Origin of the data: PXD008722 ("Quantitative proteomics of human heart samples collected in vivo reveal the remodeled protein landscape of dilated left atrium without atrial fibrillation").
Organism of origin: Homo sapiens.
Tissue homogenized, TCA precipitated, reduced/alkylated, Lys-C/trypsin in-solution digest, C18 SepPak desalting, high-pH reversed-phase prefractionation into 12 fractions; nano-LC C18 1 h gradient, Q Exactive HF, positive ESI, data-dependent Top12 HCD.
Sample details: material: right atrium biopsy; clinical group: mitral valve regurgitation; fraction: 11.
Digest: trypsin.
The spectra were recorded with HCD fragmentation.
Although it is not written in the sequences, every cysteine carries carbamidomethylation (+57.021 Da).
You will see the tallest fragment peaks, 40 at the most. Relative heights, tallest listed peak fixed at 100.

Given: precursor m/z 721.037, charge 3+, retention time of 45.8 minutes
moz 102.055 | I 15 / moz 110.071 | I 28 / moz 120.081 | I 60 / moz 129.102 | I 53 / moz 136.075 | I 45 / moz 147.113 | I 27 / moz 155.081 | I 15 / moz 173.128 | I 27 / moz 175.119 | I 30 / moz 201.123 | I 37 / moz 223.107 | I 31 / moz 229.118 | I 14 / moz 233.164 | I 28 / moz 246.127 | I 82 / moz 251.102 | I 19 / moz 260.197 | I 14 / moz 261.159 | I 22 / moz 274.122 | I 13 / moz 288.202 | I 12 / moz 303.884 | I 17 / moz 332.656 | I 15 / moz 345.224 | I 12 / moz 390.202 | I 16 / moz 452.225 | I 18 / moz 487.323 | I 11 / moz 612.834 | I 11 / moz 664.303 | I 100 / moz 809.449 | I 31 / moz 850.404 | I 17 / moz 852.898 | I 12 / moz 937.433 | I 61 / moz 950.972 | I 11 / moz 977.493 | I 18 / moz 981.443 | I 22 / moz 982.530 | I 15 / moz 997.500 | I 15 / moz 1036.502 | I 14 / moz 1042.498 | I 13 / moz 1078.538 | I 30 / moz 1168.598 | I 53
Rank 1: FLELHLEDKVSSVPDNYR (99%)
PTMs: none
Monoisotopic mass: 2160.0851 Da
Share of listed intensity explained: 47%
Cleavages seen: 9 of 17
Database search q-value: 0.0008
Taxon: Homo sapiens
Observed mass: 2160.089 Da
Peak annotations: imm. E (102.06); imm. H (110.07); imm. F (120.08); imm. Y (136.08); y1 (175.12); a2 (233.16); b2 (261.16); y5 2+ (332.66); b3 (390.20); y3 (452.23); b10 2+ (612.83); y5 (664.30); y7 (850.40); y8 (937.43); y16 2+ (950.97); b8 (997.50); y9 (1036.50)